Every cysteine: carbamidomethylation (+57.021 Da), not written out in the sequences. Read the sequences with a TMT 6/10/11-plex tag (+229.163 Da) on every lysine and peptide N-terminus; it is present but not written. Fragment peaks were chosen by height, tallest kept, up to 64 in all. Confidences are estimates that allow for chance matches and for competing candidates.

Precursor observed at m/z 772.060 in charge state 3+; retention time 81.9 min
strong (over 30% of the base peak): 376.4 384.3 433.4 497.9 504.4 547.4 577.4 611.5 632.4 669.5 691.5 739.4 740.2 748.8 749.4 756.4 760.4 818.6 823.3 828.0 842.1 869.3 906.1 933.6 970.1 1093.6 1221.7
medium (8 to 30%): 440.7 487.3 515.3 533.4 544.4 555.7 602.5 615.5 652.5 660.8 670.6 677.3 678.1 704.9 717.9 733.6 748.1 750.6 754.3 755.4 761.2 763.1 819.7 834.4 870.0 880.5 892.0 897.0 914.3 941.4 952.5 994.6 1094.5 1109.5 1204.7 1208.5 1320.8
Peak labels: 376.4 [y(1)] | 504.4 [y(2)] | 632.4 [y(3)] | 818.6 [y(4)] | 933.6 [y(5)] | 1093.6 [y(6)] | 1320.8 [y(8)] | 660.8 [y(8)^2] | 717.9 [y(9)^2] | 515.3 [b(3)] | 652.5 [b(4)] | 880.5 [b(6)] | 440.7 [b(6)^2] | 994.6 [b(7)] | 497.9 [b(7)^2] | 547.4 [b(8)^2] | 691.5 [b(10)^2] | 748.8 [b(11)^2] | 842.1 [b(12)^2] | 906.1 [b(13)^2] | 970.1 [b(14)^2] | 615.5 [y(3)-NH3] | 897.0 [b(13)-H2O^2] | 384.3 [b(5)^2 or b(2)-H2O] | 487.3 [a(3) or y(2)-NH3] | 602.5 [b(9)-H2O^2 or y(7)-H2O^2] | 611.5 [y(7)^2 or b(9)^2] | 1221.7 [y(7) or b(9)] | 819.7 [y(4)+i] | 1094.5 [y(6)+i]
Putative IDs:
  DGLHDLNVQCDWQQK (very strong)
Elemental formula: C94[13C]8H158N26[15N]2O31S; Backbone bonds with an ion: 11 of 14; From protein: E3 ubiquitin-protein ligase HERC2 (HERC2, O95714); Neutral mass: 2313.158 Da

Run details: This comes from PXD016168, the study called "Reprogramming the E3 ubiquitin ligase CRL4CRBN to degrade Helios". The sample material stems from Homo sapiens. Conditions of this sample: run type: fraction series; strain: Jurkat; material: cells; health: T-cell acute lymphoblastic leukemia cell line; time: 4 hours; tmt channels: vehicle (DMSO) x3, ALV1 1 µM, ALV2 1 µM; fraction: 11. Peptides were produced with trypsin as the protease. Peptides were fragmented with CID and the spectra were recorded on Orbitrap Fusion Lumos. Low-resolution MS/MS; allow 0.5 m/z on fragment masses.